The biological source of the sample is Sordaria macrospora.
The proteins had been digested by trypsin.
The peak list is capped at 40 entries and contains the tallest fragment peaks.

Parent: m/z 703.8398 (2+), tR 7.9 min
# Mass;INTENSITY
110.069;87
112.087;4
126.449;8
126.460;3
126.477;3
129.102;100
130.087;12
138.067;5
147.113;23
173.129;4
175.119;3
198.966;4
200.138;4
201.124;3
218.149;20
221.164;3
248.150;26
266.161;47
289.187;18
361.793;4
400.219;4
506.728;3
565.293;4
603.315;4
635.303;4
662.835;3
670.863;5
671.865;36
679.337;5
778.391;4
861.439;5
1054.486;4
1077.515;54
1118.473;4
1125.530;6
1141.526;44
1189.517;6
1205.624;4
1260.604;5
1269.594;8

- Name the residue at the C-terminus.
  K = lysine.

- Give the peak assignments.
  147.113: y1 +K; 218.149: y2 +A; 289.187: y3 +A; 565.293: y5 +FE; 679.337: y6 +N; 1054.486: y9 +EM[Oxidation]V; 1141.526: y10 +S; 1269.594: y11 +K; 635.303: y11^2+; 266.161: b2 +HK; 1118.473: b9; 1189.517: b10 +A; 129.102: y1-H2O; 130.087: y1-NH3; 200.138: y2-H2O; 201.124: y2-NH3; 400.219: y4-H2O; 861.439: y8-CH4SO; 1077.515: y10-CH4SO; 248.150: b2-H2O; 1125.530: b10-CH4SO; 110.069: immonium H

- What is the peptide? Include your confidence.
  HKSEM[Oxidation]VNFEAAK (prob. 99%)

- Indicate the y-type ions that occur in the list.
  y1, y2, y3, y5, y6, y9, y10 and y11.

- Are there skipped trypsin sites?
  Yes: after K2 (1 in all).